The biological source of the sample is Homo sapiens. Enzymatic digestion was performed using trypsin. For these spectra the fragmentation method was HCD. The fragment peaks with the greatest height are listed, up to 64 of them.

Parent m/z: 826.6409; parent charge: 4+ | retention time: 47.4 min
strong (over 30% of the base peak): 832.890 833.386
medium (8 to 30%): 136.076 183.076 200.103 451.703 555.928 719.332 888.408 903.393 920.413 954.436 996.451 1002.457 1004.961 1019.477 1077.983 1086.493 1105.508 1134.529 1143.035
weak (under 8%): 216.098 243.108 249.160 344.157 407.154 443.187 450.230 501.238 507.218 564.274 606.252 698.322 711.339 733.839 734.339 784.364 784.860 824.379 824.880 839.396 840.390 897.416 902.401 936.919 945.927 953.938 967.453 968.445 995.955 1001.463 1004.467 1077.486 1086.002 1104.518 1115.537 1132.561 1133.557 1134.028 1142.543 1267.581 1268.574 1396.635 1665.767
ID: AQQDYLNSVIYTNQ[Deamidated]PTAQYHQQFNTSSR
Probability: 65%
Also possible: AQQDYLNSVIYTN[Deamidated]QPTAQYHQQFNTSSR - 20%; AQQDYLNSVIYTNQPTAQ[Deamidated]YHQQFNTSSR - 10%
The fragments leave the site open.
Species: Homo sapiens
Annotated peaks under the best match: imm(Y) at 136.08, b2-NH3 at 183.08, b2 at 200.10, TN internal at 216.10, QDY internal at 407.15, b4 at 443.19, y4 at 450.23, y5 at 564.27, b5 at 606.25, y11(2+) at 698.32, y6 at 711.34, b6 at 719.33, y12(2+) at 733.84, y12(2+) iso1 at 734.34, y13(2+) at 784.36, y13(2+) iso1 at 784.86, y21(3+) at 824.38, y14(2+) at 832.89, b7 at 833.39, y7 at 839.40, y15-H2O(2+) at 888.41, y15(2+) at 897.42, b8-H2O at 902.40, b8-NH3 at 903.39, b8 at 920.41, y16-NH3(2+) at 945.93, y16(2+) at 954.44, y8 at 967.45, y17-H2O(2+) at 995.96, y17-NH3(2+) at 996.45, b9-H2O at 1001.46, b9-NH3 at 1002.46, y17(2+) at 1004.96, b9 at 1019.48, y18-H2O(2+) at 1077.49, y18-NH3(2+) at 1077.98, y18(2+) at 1086.49, y9 at 1104.52, b10-NH3 at 1115.54, b10 at 1132.56, b10 iso1 at 1133.56, y19-H2O(2+) at 1134.03, y19-NH3(2+) at 1134.53, y19(2+) at 1143.04, y10 at 1267.58, y10 iso1 at 1268.57